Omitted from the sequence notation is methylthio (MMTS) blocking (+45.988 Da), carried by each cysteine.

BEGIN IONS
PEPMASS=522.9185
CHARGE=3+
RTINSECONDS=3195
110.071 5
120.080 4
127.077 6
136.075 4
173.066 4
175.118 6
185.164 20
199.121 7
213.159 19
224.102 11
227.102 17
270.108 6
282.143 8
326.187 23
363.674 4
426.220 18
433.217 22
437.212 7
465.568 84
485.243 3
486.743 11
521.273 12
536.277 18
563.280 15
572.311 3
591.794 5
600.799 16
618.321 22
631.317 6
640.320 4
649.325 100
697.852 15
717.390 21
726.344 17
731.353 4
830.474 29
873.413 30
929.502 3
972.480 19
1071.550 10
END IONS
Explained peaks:
649.33  y11 2+
465.57  y12 3+
873.41  y7
433.22  y11 3+
972.48  y8
536.28  y9 2+
426.22  y4
726.34  y6
227.10  internal-PE
600.80  y10 2+
697.85  y12 2+
563.28  y5
486.74  y8 2+
1071.55  y9
282.14  y5 2+
437.21  y7 2+
175.12  y1
270.11  b3
591.79  y10-H2O 2+
110.07  imm. H
363.67  y6 2+
640.32  y11-H2O 2+
120.08  imm. F
136.08  imm. Y
572.31  internal-PEVVF
Suggested sequence: DGPPEVVFYHGGHR
Confidence: 99%
Modified residues: none; Chemical formula: C71H99N21O20; Calculated mass: 1565.7375 Da; Error: -2.5 ppm; Intensity explained: 70%; Protein: Uncharacterized protein (POCTA_138.1.T0700183, A0A8S1VNC4); Residues whose order the peaks leave open: D1-G2, G11-H13

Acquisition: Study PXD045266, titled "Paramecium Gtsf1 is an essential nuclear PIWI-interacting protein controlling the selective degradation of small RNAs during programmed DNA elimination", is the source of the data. Species of origin: Paramecium triaurelia. enzyme=trypsin. MS instrument: LTQ Orbitrap Elite.